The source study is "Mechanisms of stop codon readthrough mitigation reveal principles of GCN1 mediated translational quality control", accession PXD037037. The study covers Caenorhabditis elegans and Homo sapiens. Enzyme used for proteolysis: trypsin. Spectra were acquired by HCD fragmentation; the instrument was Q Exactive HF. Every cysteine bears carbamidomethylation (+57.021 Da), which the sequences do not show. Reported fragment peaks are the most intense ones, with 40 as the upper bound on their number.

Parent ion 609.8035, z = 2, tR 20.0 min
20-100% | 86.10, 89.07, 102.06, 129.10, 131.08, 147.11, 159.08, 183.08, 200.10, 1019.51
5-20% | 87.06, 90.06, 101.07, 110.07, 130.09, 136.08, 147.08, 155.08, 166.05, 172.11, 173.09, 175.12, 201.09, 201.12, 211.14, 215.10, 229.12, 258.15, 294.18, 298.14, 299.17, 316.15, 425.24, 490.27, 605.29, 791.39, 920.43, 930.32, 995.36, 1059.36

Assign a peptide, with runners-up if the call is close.
  AQVESVDNQTK, probability 0.99

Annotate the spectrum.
{"y1": 147.11, "y4": 490.27, "y5": 605.29, "y7": 791.39, "y8": 920.43, "y9": 1019.51, "b2": 200.10, "b3": 299.17, "y1-H2O": 129.10, "y1-NH3": 130.09, "b2-NH3": 183.08, "a2": 172.11, "int VES-H2O": 298.14, "int VES": 316.15, "Imm-N": 87.06, "Imm-Q": 101.07, "Imm-E": 102.06}

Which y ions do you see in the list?
y1, y4, y5, y7, y8 and y9.